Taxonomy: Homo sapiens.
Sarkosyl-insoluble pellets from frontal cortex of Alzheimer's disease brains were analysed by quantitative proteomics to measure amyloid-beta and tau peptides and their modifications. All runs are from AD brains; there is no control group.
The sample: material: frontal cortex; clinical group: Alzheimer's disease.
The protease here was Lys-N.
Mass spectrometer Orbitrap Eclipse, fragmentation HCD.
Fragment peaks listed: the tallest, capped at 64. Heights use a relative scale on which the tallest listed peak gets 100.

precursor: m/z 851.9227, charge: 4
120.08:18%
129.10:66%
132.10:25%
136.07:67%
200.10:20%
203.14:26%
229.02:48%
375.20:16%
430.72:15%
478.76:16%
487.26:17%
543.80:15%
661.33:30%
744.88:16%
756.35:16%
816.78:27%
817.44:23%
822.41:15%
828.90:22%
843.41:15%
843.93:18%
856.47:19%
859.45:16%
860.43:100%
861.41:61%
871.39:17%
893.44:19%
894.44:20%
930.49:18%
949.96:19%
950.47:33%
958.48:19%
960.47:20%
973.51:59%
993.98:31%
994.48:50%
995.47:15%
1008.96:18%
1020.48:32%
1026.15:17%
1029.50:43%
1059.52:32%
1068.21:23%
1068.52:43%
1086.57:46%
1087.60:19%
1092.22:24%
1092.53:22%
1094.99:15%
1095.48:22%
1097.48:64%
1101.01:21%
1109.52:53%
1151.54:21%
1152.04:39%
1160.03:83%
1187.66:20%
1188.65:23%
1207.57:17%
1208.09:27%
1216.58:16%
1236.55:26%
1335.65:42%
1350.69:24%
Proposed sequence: KAVGSSMAQLLTC(+57.02)AAQGNEHYTGVAARETAQAL
ID confidence: 0.99
Next best: none close
Modified residues: carbamidomethylation on C13
Elemental formula: C142H234N44O49S2
Monoisotopic mass: 3403.6613 Da
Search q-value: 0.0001
Protein's organism: Homo sapiens
Residues the ladder does not order: K1-M7, A8-Q9, G17-H20, G23-V24, A26-Q31
Marked peaks:
- y1, 132.10
- immonium Y, 136.07
- int(AQ), 200.10
- y2, 203.14
- b9 2+, 430.72
- b10 2+, 487.26
- b11 2+, 543.80
- b7, 661.33
- b9-NH3, 843.41
- y8, 859.45
- b9, 860.43
- y17 2+, 894.44
- y9, 930.49
- y18-NH3 2+, 949.96
- b19-H2O 2+, 950.47
- y18 2+, 958.48
- b10, 973.51
- y19 2+, 993.98
- y19 2+ 13C, 994.48
- y20-H2O 2+, 1020.48
- y20 2+, 1029.50
- y11, 1086.57
- b21-NH3 2+, 1101.01
- b21 2+, 1109.52
- b22-NH3 2+, 1151.54
- b22-NH3 2+ 13C, 1152.04
- b22 2+, 1160.03
- b12, 1187.66
- b12 13C, 1188.65
- y23-H2O 2+, 1207.57
- y23-NH3 2+, 1208.09
- y23 2+, 1216.58
- y13, 1350.69